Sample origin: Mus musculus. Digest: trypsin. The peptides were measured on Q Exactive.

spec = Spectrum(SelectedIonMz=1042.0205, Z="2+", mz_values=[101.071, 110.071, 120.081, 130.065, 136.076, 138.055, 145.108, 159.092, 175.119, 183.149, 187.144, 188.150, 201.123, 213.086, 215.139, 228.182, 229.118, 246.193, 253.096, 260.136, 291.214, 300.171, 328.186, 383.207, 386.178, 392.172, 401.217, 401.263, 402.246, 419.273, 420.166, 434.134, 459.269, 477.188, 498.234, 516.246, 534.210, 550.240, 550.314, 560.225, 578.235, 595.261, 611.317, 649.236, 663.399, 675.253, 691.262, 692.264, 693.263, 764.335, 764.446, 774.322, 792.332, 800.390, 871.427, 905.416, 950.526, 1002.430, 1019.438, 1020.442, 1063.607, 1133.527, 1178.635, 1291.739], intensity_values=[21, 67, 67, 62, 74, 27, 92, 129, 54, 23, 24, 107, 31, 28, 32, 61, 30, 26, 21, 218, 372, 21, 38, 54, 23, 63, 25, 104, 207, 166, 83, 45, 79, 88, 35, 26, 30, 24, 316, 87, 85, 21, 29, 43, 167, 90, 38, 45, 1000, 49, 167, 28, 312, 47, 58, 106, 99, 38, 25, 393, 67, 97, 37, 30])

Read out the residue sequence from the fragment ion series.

The 2+ precursor ion, m/z 1042.0205, has neutral mass 2082.026 Da.

y ions in order from the C-terminus, measured from water plus a proton (19.018):
y1 291.214: +272.196 = K(+144.10)
y2 419.273: +128.059 = Q
y3 550.314: +131.041 = M
y4 663.399: +113.085 = L/I
y5 764.446: +101.047 = T
y6 950.526: +186.080 = W
y7 1063.607: +113.081 = L/I
y8 1178.635: +115.028 = D
Between the last y ion and the whole peptide (MH+): 904.40 = residues not identified by this step

From the N-terminus, the b series, with one proton (1.007) as its origin:
b1 260.136: +259.129 = D with the terminal +144.10
b2 420.166: +160.030 = C(+57.02)
b3 477.188: +57.022 = G
b4 578.235: +101.047 = T
b5 693.263: +115.028 = D
b6 792.332: +99.069 = V
b7 905.416: +113.084 = L/I
b8 1020.442: +115.026 = D
b9 1133.527: +113.085 = L/I

The peptide comes out as [+144.1021]-DC[+57.0215]GTDVLDLWTLMQK[+144.1021], calculated mass 2082.037 Da. Note that the steps do not separate L from I.

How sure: near certain, 99%
Fragment matches:
101.071 → Imm-Q
145.108 → cleaved tag
159.092 → Imm-W
187.144 → internal TL-CO
201.123 → internal LD-CO
215.139 → internal TL
229.118 → internal LD
260.136 → b1
291.214 → y1
300.171 → internal LW
328.186 → internal DVL
383.207 → internal LWT-H2O
392.172 → a2
401.217 → internal LWT
401.263 → y2-H2O
402.246 → y2-NH3
419.273 → y2
420.166 → b2
434.134 → internal C[+57.0215]GTD
477.188 → b3
516.246 → internal DLWT
550.240 → a4
550.314 → y3
560.225 → b4-H2O
578.235 → b4
663.399 → y4
675.253 → b5-H2O
693.263 → b5
764.335 → a6
764.446 → y5
774.322 → b6-H2O
792.332 → b6
905.416 → b7
950.526 → y6
1002.430 → b8-H2O
1020.442 → b8
1063.607 → y7
1133.527 → b9
1178.635 → y8